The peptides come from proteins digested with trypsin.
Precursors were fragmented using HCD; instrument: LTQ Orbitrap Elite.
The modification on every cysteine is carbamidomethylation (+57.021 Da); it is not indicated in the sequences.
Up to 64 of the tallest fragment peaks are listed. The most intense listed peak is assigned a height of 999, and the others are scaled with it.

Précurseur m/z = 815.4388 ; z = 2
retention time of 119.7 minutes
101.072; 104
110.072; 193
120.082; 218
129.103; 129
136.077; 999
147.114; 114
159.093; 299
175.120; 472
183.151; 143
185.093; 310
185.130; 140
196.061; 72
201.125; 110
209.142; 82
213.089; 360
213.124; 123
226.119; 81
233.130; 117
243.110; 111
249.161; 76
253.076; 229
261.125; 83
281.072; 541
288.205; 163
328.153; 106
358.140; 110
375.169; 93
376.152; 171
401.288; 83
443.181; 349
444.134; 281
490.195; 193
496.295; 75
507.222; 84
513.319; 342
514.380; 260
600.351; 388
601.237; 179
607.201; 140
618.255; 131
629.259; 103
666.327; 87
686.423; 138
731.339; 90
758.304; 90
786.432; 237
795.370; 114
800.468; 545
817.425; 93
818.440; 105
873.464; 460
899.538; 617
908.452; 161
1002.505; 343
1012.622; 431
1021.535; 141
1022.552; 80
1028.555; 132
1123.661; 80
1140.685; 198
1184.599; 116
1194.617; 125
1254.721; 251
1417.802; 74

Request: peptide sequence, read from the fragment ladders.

Neutral precursor mass: 1628.863 Da, from m/z 815.4388 at charge 2+.

y ions, from the C-terminus, starting at water plus a proton (19.018):
y1 175.120: +156.102 = R
y2 288.205: +113.085 = L/I
y3 401.288: +113.083 = L/I
y4 514.380: +113.092 = L/I
y6 686.423: +172.043 = a gap that could be D + G
y7 800.468: +114.045 = N
y8 899.538: +99.070 = V
y9 1012.622: +113.084 = L/I
y10 1140.685: +128.063 = Q
y11 1254.721: +114.036 = N
y12 1417.802: +163.081 = Y
Subtracting the last y ion from MH+: 212.07 = a gap that could be D + P

Series: b; read from: N-terminus; start: a proton (1.007):
b2 213.089: +212.082 = a gap that could be D + P
b3 376.152: +163.063 = Y
b4 490.195: +114.043 = N
b5 618.255: +128.060 = Q
b6 731.339: +113.084 = L/I

Result: [212.082 Da]YNQLVN[172.043 Da]LLLR, incomplete where a mass is shown. L is written for L/I.

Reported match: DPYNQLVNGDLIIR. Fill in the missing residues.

212.082 = DP (calculated 212.080)
172.043 = GD (calculated 172.048)
Whole peptide: calculated 1628.852 Da, measured 1628.863.

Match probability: 99%
Fragment matches:
* 175.120 = y1
* 288.205 = y2
* 401.288 = y3
* 514.380 = y4
* 686.423 = y6
* 800.468 = y7
* 899.538 = y8
* 1012.622 = y9
* 1140.685 = y10
* 1254.721 = y11
* 1417.802 = y12
* 213.089 = b2
* 376.152 = b3
* 490.195 = b4
* 618.255 = b5
* 731.339 = b6
* 1123.661 = y10-NH3
* 358.140 = b3-H2O
* 185.093 = a2
* 233.130 = int(PY-CO)
* 243.110 = int(NQ)
* 261.125 = int(PY)
* 375.169 = int(PYN)
* 101.072 = imm(Q)
* 136.077 = imm(Y)